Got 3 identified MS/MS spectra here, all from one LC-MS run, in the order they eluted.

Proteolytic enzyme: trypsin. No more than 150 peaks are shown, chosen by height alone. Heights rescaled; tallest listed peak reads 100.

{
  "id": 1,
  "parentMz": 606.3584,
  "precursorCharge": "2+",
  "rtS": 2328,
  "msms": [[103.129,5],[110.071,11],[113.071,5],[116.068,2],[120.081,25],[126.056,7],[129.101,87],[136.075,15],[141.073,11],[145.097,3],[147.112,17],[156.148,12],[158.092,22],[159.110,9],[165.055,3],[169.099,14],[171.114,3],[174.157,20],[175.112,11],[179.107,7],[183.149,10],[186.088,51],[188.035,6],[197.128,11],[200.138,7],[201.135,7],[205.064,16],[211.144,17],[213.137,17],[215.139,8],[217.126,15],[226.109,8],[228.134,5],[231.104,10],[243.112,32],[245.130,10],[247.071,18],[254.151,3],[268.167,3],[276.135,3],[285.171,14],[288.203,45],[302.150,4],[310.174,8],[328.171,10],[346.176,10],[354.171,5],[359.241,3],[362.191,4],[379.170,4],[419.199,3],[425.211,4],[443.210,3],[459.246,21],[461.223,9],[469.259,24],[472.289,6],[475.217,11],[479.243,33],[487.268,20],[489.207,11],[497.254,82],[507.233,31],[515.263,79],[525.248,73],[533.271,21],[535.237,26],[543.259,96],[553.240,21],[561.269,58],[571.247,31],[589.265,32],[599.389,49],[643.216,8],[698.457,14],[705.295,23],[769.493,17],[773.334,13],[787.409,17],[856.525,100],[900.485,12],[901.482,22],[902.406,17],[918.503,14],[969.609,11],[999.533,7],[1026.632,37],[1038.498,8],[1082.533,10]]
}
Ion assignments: 288.203 y2 +LR; 599.389 y5 +PIT; 698.457 y6 +V; 769.493 y7 +A; 856.525 y8 +S; 969.609 y9 +I; 1026.632 y10 +G; 186.088 b2 +NA; 243.112 b3 +G; 425.211 b5-H2O; 158.092 a2; 268.167 int. AVP
Best match: NAGISAVPITLR
Conf.: 99%
Calculated monoisotopic mass: 1210.7034 Da; Measured neutral mass: 1210.702 Da

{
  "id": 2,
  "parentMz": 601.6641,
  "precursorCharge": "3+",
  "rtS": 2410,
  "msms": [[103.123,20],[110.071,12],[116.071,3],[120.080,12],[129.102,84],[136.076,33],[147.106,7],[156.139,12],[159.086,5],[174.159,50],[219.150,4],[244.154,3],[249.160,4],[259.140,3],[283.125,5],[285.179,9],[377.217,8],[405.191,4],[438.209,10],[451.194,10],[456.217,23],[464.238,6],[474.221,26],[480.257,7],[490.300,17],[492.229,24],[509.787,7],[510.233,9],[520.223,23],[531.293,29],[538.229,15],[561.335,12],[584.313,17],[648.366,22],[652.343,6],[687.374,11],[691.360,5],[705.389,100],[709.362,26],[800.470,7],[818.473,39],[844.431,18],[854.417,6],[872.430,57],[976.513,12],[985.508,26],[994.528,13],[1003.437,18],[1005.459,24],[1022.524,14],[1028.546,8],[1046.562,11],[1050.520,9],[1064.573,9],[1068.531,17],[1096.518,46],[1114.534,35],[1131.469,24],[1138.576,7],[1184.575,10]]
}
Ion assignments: 377.217 y3 +TTR; 490.300 y4 +L; 561.335 y5 +A; 648.366 y6 +S; 705.389 y7 +G; 818.473 y8 +L; 480.257 b5; 652.343 b7 +TA; 709.362 b8 +G; 872.430 b9 +Y; 985.508 b10 +L; 259.140 y2-NH3; 687.374 y7-H2O; 800.470 y8-H2O; 691.360 b8-H2O; 854.417 b9-H2O; 129.102 a2; 844.431 a9; 110.071 Imm-H; 136.076 Imm-Y
Best match: GVVHSTAGYLLGSALTTR
Conf.: 99%
Calculated monoisotopic mass: 1801.9686 Da; Measured neutral mass: 1801.970 Da

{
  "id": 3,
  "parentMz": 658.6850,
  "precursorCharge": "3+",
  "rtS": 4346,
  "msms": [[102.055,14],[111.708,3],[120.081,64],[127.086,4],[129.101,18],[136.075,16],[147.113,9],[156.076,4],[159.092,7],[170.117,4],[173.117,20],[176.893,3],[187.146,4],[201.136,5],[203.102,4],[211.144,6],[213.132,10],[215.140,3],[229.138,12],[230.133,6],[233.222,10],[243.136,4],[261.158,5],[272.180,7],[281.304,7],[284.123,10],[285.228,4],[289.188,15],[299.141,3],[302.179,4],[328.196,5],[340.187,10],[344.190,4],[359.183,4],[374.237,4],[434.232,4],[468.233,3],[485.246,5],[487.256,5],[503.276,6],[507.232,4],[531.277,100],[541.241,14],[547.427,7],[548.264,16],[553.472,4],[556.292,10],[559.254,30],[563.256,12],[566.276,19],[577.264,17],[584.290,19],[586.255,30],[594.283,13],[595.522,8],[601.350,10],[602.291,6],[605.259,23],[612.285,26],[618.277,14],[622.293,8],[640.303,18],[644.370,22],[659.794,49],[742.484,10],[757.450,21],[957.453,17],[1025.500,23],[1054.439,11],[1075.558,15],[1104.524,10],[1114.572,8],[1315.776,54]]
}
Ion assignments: 147.113 y1 +K; 434.232 y4 +GET; 531.277 y5 +P; 644.370 y6 +I; 757.450 y7 +L; 618.277 b7; 957.453 b10 +PIE; 1104.524 b11 +F; 299.141 b4-H2O; 485.246 b6-H2O; 284.123 int. PGE; 340.187 int. PIE; 487.256 int. PIEF; 102.055 Imm-E; 120.081 Imm-F
Best match: TAGSSVDPIEFILIPGETK
Conf.: 90%
Calculated monoisotopic mass: 1973.0357 Da; Measured neutral mass: 1973.033 Da